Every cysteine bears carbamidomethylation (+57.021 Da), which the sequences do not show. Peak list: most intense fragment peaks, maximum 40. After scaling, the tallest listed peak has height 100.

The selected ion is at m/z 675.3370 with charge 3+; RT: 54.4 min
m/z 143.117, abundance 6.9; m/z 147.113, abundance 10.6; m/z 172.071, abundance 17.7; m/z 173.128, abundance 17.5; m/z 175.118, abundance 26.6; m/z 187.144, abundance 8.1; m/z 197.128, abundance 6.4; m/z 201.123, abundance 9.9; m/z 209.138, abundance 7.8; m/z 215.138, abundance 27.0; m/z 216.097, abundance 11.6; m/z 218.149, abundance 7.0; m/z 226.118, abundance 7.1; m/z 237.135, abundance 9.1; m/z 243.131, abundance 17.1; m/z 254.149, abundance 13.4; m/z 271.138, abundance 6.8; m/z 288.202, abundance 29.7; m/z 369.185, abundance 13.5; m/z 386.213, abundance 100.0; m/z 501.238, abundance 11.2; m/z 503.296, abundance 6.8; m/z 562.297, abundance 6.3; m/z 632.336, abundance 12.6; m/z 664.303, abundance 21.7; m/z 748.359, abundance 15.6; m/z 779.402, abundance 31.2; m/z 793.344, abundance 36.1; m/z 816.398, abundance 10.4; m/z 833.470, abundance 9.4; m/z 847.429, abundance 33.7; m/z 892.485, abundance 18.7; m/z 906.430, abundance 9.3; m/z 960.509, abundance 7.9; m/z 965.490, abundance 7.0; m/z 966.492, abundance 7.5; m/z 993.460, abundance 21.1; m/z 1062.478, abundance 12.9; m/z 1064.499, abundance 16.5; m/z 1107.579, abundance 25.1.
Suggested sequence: NKYGVEGVIASIEYDPNR
Certainty: 0.90
Alternative assignments: none close
Modifications: none
Elemental formula: C89H138N24O30
Calculated monoisotopic mass: 2023.0011 Da
Explained intensity: 59%
Bond coverage: 11 of 17
Source protein: Large ribosomal subunit protein uL2c (rpl2, A0T0I1)
Position in protein: 70-87
Organism: Phaeodactylum tricornutum
Order taken from the database: N1-V5, E6-G7, P16-N17
Assigned peaks:
386.21  y3
793.34  y6
847.43  b8
215.14  internal-IE-CO
175.12  y1
664.30  y5
993.46  y8
173.13  internal-SI-CO
243.13  internal-IE
1064.50  y9
748.36  b7
369.19  y3-NH3
501.24  y4
201.12  internal-SI
906.43  y7
960.51  b9
226.12  b2-NH3
562.30  b5

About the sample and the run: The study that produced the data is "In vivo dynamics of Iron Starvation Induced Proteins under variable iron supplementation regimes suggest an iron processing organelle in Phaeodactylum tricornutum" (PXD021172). Species: Phaeodactylum tricornutum. Conditions of this sample: material: cells. Digestion enzyme: trypsin. Spectrometer: Q Exactive Plus.